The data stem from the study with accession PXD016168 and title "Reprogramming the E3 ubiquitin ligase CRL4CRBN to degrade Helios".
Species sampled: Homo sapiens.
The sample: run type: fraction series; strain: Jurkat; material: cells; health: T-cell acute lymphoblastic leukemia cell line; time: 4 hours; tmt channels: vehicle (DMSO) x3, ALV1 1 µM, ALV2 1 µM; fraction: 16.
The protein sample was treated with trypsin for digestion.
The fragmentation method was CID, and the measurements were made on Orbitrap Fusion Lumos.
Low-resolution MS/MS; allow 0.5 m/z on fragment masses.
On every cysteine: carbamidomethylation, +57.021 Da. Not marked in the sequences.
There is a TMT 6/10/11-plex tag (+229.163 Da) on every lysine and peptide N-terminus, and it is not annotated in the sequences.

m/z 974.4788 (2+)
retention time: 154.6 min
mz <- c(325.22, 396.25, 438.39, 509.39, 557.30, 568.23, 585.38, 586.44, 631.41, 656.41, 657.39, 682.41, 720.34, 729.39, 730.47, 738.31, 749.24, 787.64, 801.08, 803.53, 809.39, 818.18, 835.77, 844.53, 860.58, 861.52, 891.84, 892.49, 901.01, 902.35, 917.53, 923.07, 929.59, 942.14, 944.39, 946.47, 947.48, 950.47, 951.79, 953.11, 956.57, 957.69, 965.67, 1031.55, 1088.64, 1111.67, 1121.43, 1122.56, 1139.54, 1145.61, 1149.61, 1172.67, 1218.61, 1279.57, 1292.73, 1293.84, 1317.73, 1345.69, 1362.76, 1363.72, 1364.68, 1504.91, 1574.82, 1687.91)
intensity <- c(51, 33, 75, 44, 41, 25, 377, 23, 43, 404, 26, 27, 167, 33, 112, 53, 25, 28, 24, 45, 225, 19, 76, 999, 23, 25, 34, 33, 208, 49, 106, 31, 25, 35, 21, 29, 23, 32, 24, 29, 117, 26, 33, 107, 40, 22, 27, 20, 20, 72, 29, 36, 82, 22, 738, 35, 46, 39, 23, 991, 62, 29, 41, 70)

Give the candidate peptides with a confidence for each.
- DATNVGDEGGFAPNILE (confidence 0.99)

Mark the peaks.
- 585.38: y5
- 586.44: y5 iso1
- 631.41: b4
- 656.41: y6
- 657.39: y6 iso1
- 730.47: b5
- 803.53: y7
- 860.58: y8
- 917.53: y9
- 965.67: parent-H2O^2+
- 1031.55: b8
- 1088.64: b9
- 1145.61: b10
- 1218.61: y12
- 1292.73: b11
- 1293.84: b11 iso1
- 1317.73: y13
- 1345.69: b12-H2O
- 1363.72: b12
- 1364.68: b12 iso1
- 1574.82: b14
- 1687.91: b15